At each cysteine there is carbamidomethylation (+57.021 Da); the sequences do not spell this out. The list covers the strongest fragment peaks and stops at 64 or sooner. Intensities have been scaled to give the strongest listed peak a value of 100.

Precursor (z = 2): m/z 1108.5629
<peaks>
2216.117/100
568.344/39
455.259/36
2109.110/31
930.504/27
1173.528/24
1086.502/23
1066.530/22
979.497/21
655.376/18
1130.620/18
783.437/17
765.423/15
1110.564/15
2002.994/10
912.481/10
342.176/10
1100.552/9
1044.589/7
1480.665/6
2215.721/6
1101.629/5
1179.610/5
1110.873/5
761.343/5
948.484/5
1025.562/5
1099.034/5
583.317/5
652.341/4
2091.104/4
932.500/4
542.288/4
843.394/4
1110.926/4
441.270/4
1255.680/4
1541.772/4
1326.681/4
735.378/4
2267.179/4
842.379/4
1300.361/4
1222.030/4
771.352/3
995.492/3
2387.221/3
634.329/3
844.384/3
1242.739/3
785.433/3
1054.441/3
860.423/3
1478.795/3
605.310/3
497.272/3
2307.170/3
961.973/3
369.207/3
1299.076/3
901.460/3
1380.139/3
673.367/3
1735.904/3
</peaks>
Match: unidentified
Measured neutral mass: 2215.111 Da

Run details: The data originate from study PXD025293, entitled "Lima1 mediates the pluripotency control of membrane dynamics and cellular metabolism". The sample originates from Mus musculus. Sample conditions: treatment: proximity-dependent biotinylation of Lima1 interactors; extract: anti-biotin antibody enrichment of biotinylated peptides. The peptides come from proteins digested with trypsin. The instrument in this experiment was timsTOF Pro. Multiply charged fragments may be listed at their singly charged m/z, since the data were charge-deconvoluted.